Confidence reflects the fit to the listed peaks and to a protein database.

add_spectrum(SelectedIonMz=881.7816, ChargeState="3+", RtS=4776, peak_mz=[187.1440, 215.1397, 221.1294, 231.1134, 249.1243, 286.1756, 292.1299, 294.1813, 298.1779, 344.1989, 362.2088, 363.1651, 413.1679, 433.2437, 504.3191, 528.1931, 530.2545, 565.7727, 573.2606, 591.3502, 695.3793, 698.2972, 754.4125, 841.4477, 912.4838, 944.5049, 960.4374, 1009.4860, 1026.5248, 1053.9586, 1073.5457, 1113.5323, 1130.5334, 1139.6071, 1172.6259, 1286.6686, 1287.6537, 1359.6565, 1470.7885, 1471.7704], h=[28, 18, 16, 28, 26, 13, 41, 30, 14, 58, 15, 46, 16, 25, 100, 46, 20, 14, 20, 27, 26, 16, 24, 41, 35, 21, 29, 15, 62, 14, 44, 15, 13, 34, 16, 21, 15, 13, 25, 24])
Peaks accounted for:
294.1813  y2+ +FK
504.3191  y4+ +PL
591.3502  y5+ +S
754.4125  y6+ +Y
841.4477  y7+ +S
912.4838  y8+ +A
1026.5248  y9+ +N
1139.6071  y10+ +L
249.1243  b2+ +FT
362.2088  b3+ +I
433.2437  b4+ +A
960.4374  b9+
1130.5334  b11+ +VA
1009.4860  y9-NH3+
231.1134  b2-H2O+
344.1989  b3-H2O+
221.1294  a2+
187.1440  internal TI-CO
215.1397  internal TI
286.1756  internal TIA
298.1779  internal SPL
413.1679  internal PDAE
528.1931  internal PDAED
Putative IDs:
#1 FTIAPDAEDVASSSLLNASYSPLFK, 0.99
Theoretical neutral mass: 2642.3116 Da
Precursor mass error: +4.3 ppm
Intensity explained: 65%
Cleavages seen: 13 of 24
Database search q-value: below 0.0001
Measured neutral mass: 2642.323 Da
Looks chimeric with: YQALNVEGEIDELLR/2 at m/z 881.46, with b2+ 292.1299, b3+ 363.1651, y8+ 944.5049, y9+ 1073.5457, y13+ 1470.7885

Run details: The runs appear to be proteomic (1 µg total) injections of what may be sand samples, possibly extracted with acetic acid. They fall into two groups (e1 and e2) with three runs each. Digestion protease: trypsin. The fragmentation method was HCD.